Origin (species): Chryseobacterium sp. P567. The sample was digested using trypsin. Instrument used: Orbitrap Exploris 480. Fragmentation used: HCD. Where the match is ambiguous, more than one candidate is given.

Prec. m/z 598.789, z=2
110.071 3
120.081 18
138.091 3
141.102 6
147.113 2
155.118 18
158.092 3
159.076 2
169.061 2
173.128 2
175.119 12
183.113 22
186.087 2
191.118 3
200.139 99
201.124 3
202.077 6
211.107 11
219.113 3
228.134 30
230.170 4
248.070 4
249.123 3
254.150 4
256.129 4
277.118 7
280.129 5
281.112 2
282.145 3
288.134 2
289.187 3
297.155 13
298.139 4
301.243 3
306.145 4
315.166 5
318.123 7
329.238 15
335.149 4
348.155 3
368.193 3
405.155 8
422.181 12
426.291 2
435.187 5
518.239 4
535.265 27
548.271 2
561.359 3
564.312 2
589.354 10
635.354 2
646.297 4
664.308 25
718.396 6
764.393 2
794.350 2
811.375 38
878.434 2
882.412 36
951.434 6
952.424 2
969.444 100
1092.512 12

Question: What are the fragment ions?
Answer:
175.12 → y1
335.15 → y2
422.18 → y3
535.27 → y4
664.31 → y5
811.38 → y6
882.41 → y7
969.44 → y8
228.13 → b2
315.17 → b3
158.09 → y1-NH3
318.12 → y2-NH3
405.16 → y3-NH3
518.24 → y4-NH3
646.30 → y5-H2O
794.35 → y6-NH3
951.43 → y8-H2O
952.42 → y8-NH3
211.11 → b2-NH3
297.16 → b3-H2O
298.14 → b3-NH3
368.19 → b4-H2O
200.14 → a2
159.08 → internal SA
173.13 → internal LS-CO
183.11 → internal LS-H2O
191.12 → internal AF-CO
201.12 → internal LS
219.11 → internal AF
248.07 → internal SC[+57.0215]
249.12 → internal FE-CO
277.12 → internal FE
288.13 → internal SAF-H2O
306.15 → internal SAF
348.16 → internal AFE
435.19 → internal SAFE
120.08 → imm F

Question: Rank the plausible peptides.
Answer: NLSAFELSC[+57.0215]R, 0.99

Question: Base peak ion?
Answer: That peak, m/z 969.444, is y8: the last 8 residues (SAFELSCR), charge 1+.

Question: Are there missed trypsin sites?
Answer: There are none.